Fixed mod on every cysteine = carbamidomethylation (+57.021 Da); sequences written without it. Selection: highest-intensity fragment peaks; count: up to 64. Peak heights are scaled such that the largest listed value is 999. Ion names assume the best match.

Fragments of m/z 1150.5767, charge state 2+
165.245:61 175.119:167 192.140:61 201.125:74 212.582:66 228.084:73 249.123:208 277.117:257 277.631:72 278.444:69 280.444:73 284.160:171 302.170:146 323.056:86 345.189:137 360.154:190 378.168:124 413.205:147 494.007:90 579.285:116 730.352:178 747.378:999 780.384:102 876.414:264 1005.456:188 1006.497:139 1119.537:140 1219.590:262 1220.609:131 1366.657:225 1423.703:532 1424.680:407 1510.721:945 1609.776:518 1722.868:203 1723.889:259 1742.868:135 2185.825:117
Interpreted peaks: [(175.119, "y(1)"), (579.285, "y(5)"), (747.378, "y(7)"), (876.414, "y(8)"), (1005.456, "y(9)"), (1219.590, "y(11)"), (1366.657, "y(12)"), (1423.703, "y(13)"), (1510.721, "y(14)"), (1609.776, "y(15)"), (1722.868, "y(16)"), (277.117, "b(2)"), (378.168, "b(3)"), (730.352, "y(7)-NH3"), (360.154, "b(3)-H2O"), (249.123, "a(2)"), (201.125, "internal-SL"), (284.160, "internal-TSL-H2O"), (302.170, "internal-TSL")]
Ranked matches:
#1 FETSLLVSGFTIEEPAGFAER (prob. 99%)
Modifications: none
Calculated monoisotopic mass: 2299.1372 Da
Intensity explained: 71%
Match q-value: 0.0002
Protein match: Heat shock protein 90 (MMYC01_207924, A0A175VT02)
Position in protein: 641-661
Neutral mass: 2299.139 Da
Cleavage: one end was not made by the enzyme
Stretches of unproven order: F1-E2, S4-L5, T11-I12, P15-A16, G17-E20

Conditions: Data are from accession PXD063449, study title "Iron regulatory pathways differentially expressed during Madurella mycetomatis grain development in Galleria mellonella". Sample source (organism): Madurella mycetomatis. Madurella mycetomatis grain formation was studied in a Galleria mellonella larval infection model by transcriptomics. Sample conditions: strain: MM55; material: mycelia; treatment: iron limitation; time: 7 days; medium: iron-deplete yeast nitrogen base with glucose and glutamine, pH 6.5; extract: SDS lysate, FASP tryptic digest. Cleavage enzyme: trypsin. Acquisition details: instrument Q Exactive, fragmentation HCD.